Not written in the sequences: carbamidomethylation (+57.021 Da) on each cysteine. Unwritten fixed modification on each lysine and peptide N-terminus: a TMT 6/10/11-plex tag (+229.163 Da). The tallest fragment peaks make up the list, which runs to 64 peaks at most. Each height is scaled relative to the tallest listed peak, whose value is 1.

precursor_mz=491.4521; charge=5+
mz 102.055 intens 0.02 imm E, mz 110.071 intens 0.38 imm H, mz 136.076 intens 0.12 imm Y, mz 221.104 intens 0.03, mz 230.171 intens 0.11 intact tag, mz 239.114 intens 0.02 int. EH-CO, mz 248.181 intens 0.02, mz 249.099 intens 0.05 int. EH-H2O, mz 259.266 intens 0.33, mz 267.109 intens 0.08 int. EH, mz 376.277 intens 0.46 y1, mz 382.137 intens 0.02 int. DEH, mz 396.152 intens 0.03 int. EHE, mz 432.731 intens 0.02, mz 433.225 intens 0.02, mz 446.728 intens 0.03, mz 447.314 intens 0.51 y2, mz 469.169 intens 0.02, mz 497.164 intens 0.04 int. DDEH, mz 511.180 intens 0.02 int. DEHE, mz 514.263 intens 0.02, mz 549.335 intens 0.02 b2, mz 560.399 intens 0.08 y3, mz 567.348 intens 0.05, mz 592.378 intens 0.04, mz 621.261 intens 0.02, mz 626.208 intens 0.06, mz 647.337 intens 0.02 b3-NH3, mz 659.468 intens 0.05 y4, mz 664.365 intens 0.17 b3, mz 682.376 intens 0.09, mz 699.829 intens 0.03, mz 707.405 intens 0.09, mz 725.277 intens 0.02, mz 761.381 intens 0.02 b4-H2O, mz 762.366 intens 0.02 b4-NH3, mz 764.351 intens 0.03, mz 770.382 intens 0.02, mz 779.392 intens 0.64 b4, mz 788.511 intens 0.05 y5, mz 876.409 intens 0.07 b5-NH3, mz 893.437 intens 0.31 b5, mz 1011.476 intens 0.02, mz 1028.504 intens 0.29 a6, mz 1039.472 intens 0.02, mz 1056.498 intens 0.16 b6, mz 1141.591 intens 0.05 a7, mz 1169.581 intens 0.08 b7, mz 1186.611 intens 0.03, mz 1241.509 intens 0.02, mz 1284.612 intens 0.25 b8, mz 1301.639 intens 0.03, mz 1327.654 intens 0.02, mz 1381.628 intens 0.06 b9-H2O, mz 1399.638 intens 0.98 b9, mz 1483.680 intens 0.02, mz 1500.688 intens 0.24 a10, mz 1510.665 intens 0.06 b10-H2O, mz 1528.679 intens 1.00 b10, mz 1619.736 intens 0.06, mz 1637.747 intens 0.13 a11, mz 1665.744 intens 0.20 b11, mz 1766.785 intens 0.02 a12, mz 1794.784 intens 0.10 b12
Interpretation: YRDN(deam)NYLDDEHEVIAK, probability 0.98
Molecular formula: C102[13C]8H167N25[15N]2O36; Intensity explained: 86%; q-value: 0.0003; Source protein: Spore coat protein E (cotE, P14016); Taxon: Bacillus subtilis; Observed mass: 2452.224 Da; Order not fixed by the main ion series: Y1-R2

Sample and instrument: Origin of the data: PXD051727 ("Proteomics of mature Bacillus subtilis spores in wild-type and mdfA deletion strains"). Sample organism: Bacillus subtilis PY79. Experimental condition: strain: PY79; material: mature spores; extract: high pH reversed-phase peptide fraction; fraction: 1. The peptides come from proteins digested with trypsin. Mass spectrometer: Orbitrap Fusion.